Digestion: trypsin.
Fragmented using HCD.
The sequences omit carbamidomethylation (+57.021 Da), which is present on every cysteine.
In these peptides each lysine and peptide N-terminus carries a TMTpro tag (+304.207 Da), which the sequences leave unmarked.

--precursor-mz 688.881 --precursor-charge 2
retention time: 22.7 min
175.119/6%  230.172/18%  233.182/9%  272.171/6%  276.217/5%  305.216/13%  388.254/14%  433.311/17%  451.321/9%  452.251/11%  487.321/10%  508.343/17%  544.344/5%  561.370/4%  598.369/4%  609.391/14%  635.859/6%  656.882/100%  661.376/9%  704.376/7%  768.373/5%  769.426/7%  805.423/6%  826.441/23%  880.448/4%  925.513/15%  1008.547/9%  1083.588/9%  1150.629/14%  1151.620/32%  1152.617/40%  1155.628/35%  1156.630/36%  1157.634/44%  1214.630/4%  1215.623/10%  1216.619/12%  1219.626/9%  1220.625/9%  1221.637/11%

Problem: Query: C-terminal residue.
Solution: Lysine [K].

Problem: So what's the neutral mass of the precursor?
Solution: 1375.747 Da [(m/z − 1.00728) × 2].

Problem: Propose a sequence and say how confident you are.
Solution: M[+15.9949]VGCTGK [secure, 99%]

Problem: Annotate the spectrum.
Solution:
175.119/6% [?]  230.172/18% [?]  233.182/9% [?]  272.171/6% [?]  276.217/5% [?]  305.216/13% [tag ion]  388.254/14% [?]  433.311/17% [y(1)-H2O]  451.321/9% [y(1)]  452.251/11% [b(1)]  487.321/10% [b(2)-CH4SO]  508.343/17% [y(2)]  544.344/5% [b(3)-CH4SO]  561.370/4% [?]  598.369/4% [?]  609.391/14% [y(3)]  635.859/6% [?]  656.882/100% [parent-CH4SO++]  661.376/9% [?]  704.376/7% [b(4)-CH4SO]  768.373/5% [b(4)]  769.426/7% [y(4)]  805.423/6% [b(5)-CH4SO]  826.441/23% [y(5)]  880.448/4% [?]  925.513/15% [y(6)]  1008.547/9% [?]  1083.588/9% [?]  1150.629/14% [?]  1151.620/32% [?]  1152.617/40% [?]  1155.628/35% [?]  1156.630/36% [?]  1157.634/44% [?]  1214.630/4% [?]  1215.623/10% [?]  1216.619/12% [?]  1219.626/9% [?]  1220.625/9% [?]  1221.637/11% [?]